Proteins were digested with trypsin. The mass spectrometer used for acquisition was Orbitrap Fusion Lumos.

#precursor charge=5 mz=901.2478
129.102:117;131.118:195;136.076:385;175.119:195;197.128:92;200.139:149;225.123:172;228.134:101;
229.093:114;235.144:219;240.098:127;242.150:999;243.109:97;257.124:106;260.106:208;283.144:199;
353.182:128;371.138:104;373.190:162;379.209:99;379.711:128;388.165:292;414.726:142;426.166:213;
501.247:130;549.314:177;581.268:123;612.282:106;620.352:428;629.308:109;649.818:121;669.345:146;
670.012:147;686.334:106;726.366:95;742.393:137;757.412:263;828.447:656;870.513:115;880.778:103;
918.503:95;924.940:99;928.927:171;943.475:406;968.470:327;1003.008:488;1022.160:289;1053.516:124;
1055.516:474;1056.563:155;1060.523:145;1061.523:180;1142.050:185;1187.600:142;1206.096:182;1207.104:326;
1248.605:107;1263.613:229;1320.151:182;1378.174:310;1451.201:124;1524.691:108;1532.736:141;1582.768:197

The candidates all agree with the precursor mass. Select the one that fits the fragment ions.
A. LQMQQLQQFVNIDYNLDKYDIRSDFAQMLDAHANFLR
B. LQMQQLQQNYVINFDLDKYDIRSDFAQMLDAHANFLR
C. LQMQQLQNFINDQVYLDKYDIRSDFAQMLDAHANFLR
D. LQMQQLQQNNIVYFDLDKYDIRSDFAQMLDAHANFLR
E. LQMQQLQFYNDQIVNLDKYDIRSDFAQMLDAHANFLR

Chosen: D (LQMQQLQQNNIVYFDLDKYDIRSDFAQMLDAHANFLR). Ion types: b and y; matched: 21 for A, 22 for B, 22 for C, 24 for D and 21 for E.

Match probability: 0.99
Peak labels: 242.150 [b2], 828.447 [y7], 1003.008 [y17^2+], 620.352 [y5], 943.475 [y8], 136.076 [immonium Y], 388.165 [int(QMQ)], 1022.160 [y25^3+], 757.412 [y6], 1263.613 [y21^2+], 426.166 [int(YFD)], 260.106 [int(QM)], 175.119 [y1], 1142.050 [y19^2+], 1320.151 [y22^2+], 1206.096 [y20^2+], 549.314 [y4], 225.123 [b2-NH3], 373.190 [b3], 1056.563 [y9], 200.139 [int(NI-CO)], 1060.523 [y18^2+], 1187.600 [y10], 414.726 [y7^2+], 1532.736 [y25^2+], 742.393 [b6], 501.247 [b4], 1451.201 [y24^2+], 649.818 [y11-NH3^2+], 229.093 [int(NN)], 629.308 [b5], 257.124 [int(QQ)], 612.282 [b5-NH3], 228.134 [int(NI)], 379.209 [y6^2+], 243.109 [int(QN)]